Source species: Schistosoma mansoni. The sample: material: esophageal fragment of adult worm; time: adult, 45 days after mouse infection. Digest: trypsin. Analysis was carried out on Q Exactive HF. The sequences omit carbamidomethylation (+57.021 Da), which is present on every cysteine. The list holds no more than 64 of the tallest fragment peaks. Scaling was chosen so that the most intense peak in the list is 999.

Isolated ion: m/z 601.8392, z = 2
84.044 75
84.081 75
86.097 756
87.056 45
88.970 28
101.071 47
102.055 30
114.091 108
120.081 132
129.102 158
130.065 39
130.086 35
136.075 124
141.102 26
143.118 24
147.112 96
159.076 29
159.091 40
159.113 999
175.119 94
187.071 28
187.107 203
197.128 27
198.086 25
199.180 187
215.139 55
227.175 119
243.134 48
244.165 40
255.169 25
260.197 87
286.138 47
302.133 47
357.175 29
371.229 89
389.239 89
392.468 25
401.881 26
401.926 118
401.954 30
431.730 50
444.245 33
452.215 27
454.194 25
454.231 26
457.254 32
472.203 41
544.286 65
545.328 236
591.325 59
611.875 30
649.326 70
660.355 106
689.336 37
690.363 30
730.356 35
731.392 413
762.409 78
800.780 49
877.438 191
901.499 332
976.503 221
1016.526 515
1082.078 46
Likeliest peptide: LIVDLTSTNAR
Assignment confidence: 99%
Alternative assignments: none found
Error: -2.3 ppm; Matched intensity: 25%; Bonds covered: 5 of 10; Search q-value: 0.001; Measured neutral mass: 1201.664 Da
Fragment matches:
ion	m/z
y1	175.119
y6	649.326
y7	762.409
y8	877.438
y9	976.503
b2	227.175
a2	199.180
imm. L/I	86.097
imm. N	87.056
Likely interfering peptide: SVDGLADGVELK, charge 2, m/z 601.82; its peaks: y1 147.112, b2 187.107, y2 260.197, b3 302.133, y3 389.239, y5 545.328, y6 660.355, y7 731.392, y9 901.499, y10 1016.526